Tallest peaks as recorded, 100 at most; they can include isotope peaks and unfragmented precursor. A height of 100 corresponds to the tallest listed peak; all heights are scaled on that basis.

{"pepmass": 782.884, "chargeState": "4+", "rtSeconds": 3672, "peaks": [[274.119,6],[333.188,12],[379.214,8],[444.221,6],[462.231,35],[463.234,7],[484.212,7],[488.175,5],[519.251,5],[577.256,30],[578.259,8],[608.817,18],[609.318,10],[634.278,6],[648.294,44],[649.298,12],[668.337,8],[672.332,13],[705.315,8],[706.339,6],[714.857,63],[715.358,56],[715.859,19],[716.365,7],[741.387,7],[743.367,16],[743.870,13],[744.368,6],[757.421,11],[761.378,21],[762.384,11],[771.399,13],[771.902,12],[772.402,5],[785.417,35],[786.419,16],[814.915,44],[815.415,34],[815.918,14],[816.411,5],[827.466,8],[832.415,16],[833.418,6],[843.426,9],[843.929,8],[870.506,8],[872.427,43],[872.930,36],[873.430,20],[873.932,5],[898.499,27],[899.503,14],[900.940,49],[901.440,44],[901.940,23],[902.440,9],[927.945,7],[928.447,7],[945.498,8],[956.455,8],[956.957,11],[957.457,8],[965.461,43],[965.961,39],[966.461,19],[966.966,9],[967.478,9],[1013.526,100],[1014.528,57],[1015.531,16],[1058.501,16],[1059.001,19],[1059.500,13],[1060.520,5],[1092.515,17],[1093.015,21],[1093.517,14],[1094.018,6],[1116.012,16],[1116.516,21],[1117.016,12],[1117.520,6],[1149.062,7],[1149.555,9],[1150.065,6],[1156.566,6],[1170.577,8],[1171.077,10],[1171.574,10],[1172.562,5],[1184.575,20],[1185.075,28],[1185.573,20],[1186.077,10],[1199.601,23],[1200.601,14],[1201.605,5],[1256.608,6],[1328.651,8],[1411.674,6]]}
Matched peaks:
* 1013.526 = b9
* 714.857 = y13^2
* 1014.528 = b9 13C
* 715.358 = y13^2 13C
* 900.940 = y16^2
* 814.915 = y15^2
* 648.294 = y6
* 901.440 = y16^2 13C
* 965.461 = y17^2
* 965.961 = y17^2 13C
* 785.417 = b7
* 462.231 = y4
* 815.415 = y15^2 13C
* 577.256 = y5
* 1185.075 = b20^2 13C
* 898.499 = b8
* 1199.601 = b10
* 901.940 = y16^2 13C2
* 761.378 = y7
* 1116.516 = y19^2 13C
* 1093.015 = b18^2 13C
* 1185.573 = b20^2 13C2
* 1184.575 = b20^2
* 715.859 = y13^2 13C2
* 966.461 = y17^2 13C2
* 1059.001 = y18^2 13C
* 608.817 = y11^2
* 1092.515 = b18^2
* 1015.531 = b9 13C2
* 1058.501 = y18^2
* 786.419 = b7 13C
* 743.367 = y7-H2O
* 832.415 = y8
* 1116.012 = y19^2
* 1200.601 = b10 13C
* 1093.517 = b18^2 13C2
* 815.918 = y15^2 13C2
* 899.503 = b8 13C
* 672.332 = b6
* 1059.500 = y18^2 13C2
* 771.399 = y14^2
* 771.902 = y14^2 13C
* 649.298 = y6 13C
* 333.188 = y3
* 1117.016 = y19^2 13C2
* 757.421 = a7
* 762.384 = y7 13C
* 956.957 = b16^2
* 609.318 = y11^2 13C
* 1186.077 = b20^2 13C3
* 902.440 = y16^2 13C3
* 1149.555 = b19^2 13C
* 966.966 = y17^2 13C3
* 945.498 = y9
* 668.337 = internal PDRDLA
* 956.455 = b25^3
* 870.506 = a8
* 578.259 = y5 13C
* 957.457 = b16^2 13C
* 1328.651 = b11
* 1149.062 = b19^2
* 463.234 = y4 13C
* 484.212 = internal PDRD
* 716.365 = y13^2 13C3
* 1094.018 = b18^2 13C3
* 706.339 = y13-NH3^2
* 1150.065 = b19^2 13C2
* 1117.520 = y19^2 13C3
* 833.418 = y8 13C
* 744.368 = y7-H2O 13C
* 1411.674 = y13-NH3
* 444.221 = y4-H2O
* 1201.605 = b10 13C2
* 1172.562 = y20^2
* 1060.520 = y10
* 772.402 = y14^2 13C2
* 488.175 = internal WED[Carbamidomethyl]
Likeliest peptide: GELRDTILDWED[Carbamidomethyl]SLPDRDLALADEASR, probability 0.65 / GELRDTILDWE[Carbamidomethyl]DSLPDRDLALADEASR, probability 0.05

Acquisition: Species: Homo sapiens. Sample details: strain: HEK293T; material: cells; treatment: paclitaxel (mitotic arrest); time: mitosis; medium: DMEM with 10% fetal bovine serum; extract: anti-FLAG immunoprecipitation, in-gel digest. Protease for the digest: trypsin. Instrument: Q Exactive HF; fragmentation: HCD.